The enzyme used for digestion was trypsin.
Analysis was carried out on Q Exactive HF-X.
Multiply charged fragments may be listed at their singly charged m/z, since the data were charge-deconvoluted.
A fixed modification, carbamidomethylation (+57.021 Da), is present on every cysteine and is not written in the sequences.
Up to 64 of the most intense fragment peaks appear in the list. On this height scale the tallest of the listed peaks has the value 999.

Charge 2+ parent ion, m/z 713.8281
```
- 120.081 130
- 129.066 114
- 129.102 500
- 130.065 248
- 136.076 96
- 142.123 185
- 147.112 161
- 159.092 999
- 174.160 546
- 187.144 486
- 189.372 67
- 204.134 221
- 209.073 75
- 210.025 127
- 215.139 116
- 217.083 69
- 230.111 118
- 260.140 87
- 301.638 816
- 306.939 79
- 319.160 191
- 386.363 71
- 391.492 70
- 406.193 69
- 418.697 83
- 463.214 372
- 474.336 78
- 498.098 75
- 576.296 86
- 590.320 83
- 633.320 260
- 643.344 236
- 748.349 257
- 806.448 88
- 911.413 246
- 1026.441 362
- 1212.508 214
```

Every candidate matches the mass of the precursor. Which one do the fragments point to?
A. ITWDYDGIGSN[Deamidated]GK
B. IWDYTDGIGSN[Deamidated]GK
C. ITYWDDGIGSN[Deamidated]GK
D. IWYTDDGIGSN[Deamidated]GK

Result: A, ITWDYDGIGSN[Deamidated]GK. b and y ions matched in the spectrum: 12 for A, 8 for B, 10 for C and 8 for D.

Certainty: 99%
Peak assignments:
147.112: y1
204.134: y2
319.160: y3
406.193: y4
463.214: y5
576.296: y6
633.320: y7
748.349: y8
911.413: y9
1026.441: y10
1212.508: y11
215.139: b2
129.102: y1-H2O
187.144: a2
136.076: imm Y
159.092: imm W